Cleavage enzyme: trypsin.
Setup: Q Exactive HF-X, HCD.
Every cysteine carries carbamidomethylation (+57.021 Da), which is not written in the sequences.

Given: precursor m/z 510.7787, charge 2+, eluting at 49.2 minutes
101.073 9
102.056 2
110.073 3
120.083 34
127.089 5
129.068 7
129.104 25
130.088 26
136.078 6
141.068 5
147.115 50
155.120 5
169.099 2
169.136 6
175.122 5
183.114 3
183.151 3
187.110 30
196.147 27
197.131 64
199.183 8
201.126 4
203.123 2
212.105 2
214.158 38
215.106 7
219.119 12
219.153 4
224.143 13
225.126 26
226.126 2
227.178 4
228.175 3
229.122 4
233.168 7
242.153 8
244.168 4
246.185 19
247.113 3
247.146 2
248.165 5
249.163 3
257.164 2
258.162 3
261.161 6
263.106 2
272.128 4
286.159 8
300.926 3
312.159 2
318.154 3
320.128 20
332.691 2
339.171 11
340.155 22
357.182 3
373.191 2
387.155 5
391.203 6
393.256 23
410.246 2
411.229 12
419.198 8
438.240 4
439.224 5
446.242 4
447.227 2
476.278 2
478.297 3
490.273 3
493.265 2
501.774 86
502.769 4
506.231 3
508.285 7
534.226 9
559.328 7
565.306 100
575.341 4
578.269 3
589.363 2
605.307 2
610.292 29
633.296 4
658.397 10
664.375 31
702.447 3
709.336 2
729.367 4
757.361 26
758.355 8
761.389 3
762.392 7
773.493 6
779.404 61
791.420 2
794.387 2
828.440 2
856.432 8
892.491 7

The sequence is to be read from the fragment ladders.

The precursor at m/z 510.7787, charge 2+, has a neutral mass of 1019.543 Da.

y-ion ladder, read starting at the C-terminus, from H2O plus a proton (19.018):
y1 147.115: +128.097 = K
y2 246.185: +99.070 = V
y3 393.256: +147.071 = F
y4 508.285: +115.029 = D
y5 565.306: +57.021 = G
y6 664.375: +99.069 = V
y7 779.404: +115.029 = D
y8 892.491: +113.087 = L/I
What is left from the last y ion to MH+: 128.06 = Q

b ladder, read from the N-terminal end, beginning with a proton (1.007):
b2 242.153: +241.146 = maybe L/I + Q; order not shown
b3 357.182: +115.029 = D

Match: QLDVGDFVK, calculated mass 1019.529 Da. The masses do not tell L from I, so that choice is not read from the ladders.

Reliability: firm, 99%
What each peak is: 565.306 is y5, 501.774 is precursor-H2O^2, 779.404 is y7, 147.115 is y1, 214.158 is a2, 120.083 is imm. F, 664.375 is y6, 187.110 is int DV-CO, 610.292 is b6-H2O, 225.126 is b2-NH3, 130.088 is y1-NH3, 757.361 is b7-H2O, 129.104 is y1-H2O, 393.256 is y3, 340.155 is b3-NH3, 320.128 is int GDF, 246.185 is y2, 224.143 is b2-H2O, 339.171 is b3-H2O, 101.073 is a1, 856.432 is b8-H2O, 419.198 is int VGDF, 242.153 is b2, 892.491 is y8, 508.285 is y4, 215.106 is int DV, 387.155 is int DVGD, 439.224 is b4-NH3, 219.153 is int FV-CO, 438.240 is b4-H2O, 229.122 is int LD, 201.126 is int LD-CO, 272.128 is int DVG, 761.389 is y7-H2O, 357.182 is b3, 228.175 is y2-H2O, 490.273 is y4-H2O, 263.106 is int DF, 247.146 is int FV, 332.691 is y6^2